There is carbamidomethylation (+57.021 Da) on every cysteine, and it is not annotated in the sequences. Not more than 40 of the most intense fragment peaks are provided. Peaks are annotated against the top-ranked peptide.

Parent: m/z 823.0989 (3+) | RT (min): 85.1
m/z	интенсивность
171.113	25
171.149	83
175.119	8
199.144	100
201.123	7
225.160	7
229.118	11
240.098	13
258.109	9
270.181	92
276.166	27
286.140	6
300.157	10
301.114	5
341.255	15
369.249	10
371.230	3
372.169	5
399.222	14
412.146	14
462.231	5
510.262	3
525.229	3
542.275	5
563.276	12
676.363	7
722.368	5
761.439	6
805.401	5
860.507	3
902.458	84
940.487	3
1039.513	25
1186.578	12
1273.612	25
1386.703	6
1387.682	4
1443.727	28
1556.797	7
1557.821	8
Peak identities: y_1 +R 175.119, y_2 +T 276.166, y_4 +GE 462.231, y_5 +T 563.276, y_6 +I 676.363, y_7 +E 805.401, y_8 +P 902.458, y_9 +H 1039.513, y_10 +F 1186.578, y_11 +S 1273.612, y_12 +L 1386.703, y_13 +G 1443.727, y_13++ 722.368, y_14 +L 1556.797, b_2 +VV 199.144, b_3 +A 270.181, b_4 +V 369.249, a_2 171.149, a_4 341.255, internal VA 171.113, internal LS 201.123, internal VE 229.118, internal EQ-H2O 240.098, internal EQ 258.109, internal GDL 286.140, internal AVE 300.157, internal QGD 301.114, internal LGLS 371.230, internal SFH 372.169, internal VAVE 399.222
Rank 1: VVAVEQGDLLGLSFHPEITGETR, 99%
PTMs: none
Mass error: -0.2 ppm
Matched intensity: 92%
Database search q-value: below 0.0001
Residues the ladder does not order: E5-L9, G20-E21

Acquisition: Organism(s): Microbacterium sp. Sample details: strain: HG3. The proteins were cleaved with trypsin. The instrument in this experiment was Q Exactive HF.